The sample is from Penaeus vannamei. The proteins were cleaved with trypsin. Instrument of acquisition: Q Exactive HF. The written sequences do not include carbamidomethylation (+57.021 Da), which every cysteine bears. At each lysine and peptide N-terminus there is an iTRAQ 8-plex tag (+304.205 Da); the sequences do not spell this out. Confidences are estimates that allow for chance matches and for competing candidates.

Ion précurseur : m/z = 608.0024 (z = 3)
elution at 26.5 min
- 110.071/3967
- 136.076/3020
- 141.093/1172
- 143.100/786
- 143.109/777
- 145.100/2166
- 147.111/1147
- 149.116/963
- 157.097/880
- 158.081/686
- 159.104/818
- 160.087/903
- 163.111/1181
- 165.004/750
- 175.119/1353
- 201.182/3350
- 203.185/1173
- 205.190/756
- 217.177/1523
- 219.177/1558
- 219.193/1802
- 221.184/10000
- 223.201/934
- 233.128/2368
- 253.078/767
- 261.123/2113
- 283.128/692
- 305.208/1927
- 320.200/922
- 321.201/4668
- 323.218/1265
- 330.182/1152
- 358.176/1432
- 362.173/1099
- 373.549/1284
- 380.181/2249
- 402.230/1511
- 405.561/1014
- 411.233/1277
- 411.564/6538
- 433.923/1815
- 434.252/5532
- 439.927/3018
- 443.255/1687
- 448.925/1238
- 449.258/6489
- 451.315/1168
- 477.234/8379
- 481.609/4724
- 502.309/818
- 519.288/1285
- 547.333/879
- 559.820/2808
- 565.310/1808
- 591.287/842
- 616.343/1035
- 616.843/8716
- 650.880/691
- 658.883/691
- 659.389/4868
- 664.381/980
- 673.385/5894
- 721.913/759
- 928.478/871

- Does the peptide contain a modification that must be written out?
  Modifications to report: none.

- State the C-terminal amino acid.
  T, threonine.

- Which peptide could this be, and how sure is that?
  EHKDNLPPYT
Probability correct: 99%

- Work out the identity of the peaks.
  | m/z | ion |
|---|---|
| 110.07 | immonium H |
| 136.08 | immonium Y |
| 283.13 | y2 |
| 358.18 | internal PPY |
| 362.17 | y3-H2O |
| 380.18 | y3 |
| 434.25 | b1 |
| 477.23 | y4 |
| 502.31 | b3^2 |
| 559.82 | b4^2 |
| 616.84 | b5^2 |
| 664.38 | b6-H2O^2 |
| 673.39 | b6^2 |
| 721.91 | b7^2 |

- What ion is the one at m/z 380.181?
  The ion at m/z 380.181 is y3, corresponding to the last 3 residues (PYT), charge 1+.

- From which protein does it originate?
  Hemocyanin (A0A1Y0DT76), residues 407 to 416; number of other genes with the same peptide: 5.

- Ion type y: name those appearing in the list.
  y2, y3 and y4.